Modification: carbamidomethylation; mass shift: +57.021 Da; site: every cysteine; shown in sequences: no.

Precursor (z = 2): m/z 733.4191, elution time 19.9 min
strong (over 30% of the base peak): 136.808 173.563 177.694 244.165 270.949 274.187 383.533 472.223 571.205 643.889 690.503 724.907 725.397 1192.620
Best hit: KLSQLAHREEVR, 0.60
Fragment annotation: 274.187 y2, 724.907 precursor-NH3²⁺, 1192.620 b10

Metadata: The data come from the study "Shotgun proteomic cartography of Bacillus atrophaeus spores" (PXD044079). Sample origin: Bacillus atrophaeus ATCC 9372. Sample conditions: strain: ATCC 9372; material: spores; extract: SDS-PAGE single band, trypsin digest. Cleaved with trypsin. The instrument used was Q Exactive HF.